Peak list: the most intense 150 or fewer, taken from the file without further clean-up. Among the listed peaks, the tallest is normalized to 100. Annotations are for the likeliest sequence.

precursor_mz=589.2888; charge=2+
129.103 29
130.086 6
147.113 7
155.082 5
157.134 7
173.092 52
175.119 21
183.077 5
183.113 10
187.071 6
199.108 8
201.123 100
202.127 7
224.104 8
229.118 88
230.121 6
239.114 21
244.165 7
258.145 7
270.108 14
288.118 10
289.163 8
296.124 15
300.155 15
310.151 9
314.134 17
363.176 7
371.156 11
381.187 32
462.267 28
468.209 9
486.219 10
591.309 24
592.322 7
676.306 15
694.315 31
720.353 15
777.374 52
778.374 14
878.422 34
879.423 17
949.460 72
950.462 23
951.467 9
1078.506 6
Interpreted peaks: 175.12 = y1 +R, 462.27 = y4 +SSI, 591.31 = y5 +E, 720.35 = y6 +E, 777.37 = y7 +G, 878.42 = y8 +T, 949.46 = y9 +A, 1078.51 = y10 +E, 229.12 = b2 +VE, 300.16 = b3 +A, 201.12 = a2, 155.08 = internal-AT-H2O, 173.09 = internal-AT, 187.07 = internal-GE, 270.11 = internal-TGE-H2O, 288.12 = internal-TGE, 202.13 = a2+i, 230.12 = b2+i, 778.37 = y7+i, 879.42 = y8+i, 950.46 = y9+i, 951.47 = y9+2i
Putative IDs:
1. VEATGEESSIR: confident
Modifications: none
Chemical formula: C47H80N14O21
Monoisotopic mass: 1176.5622 Da
Intensity explained: 68%
Cleavages seen: 8 of 10
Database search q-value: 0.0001
Species: Mus musculus
Precursor neutral mass: 1176.563 Da

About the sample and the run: Species: Mus musculus. Recorded for this sample: material: kidney mitochondrial membranes; genotype: Ndufs4 knockout (-/-); health: Leigh syndrome model; time: age 4-5 weeks. The protease here was trypsin. These are HCD spectra acquired on Q Exactive HF.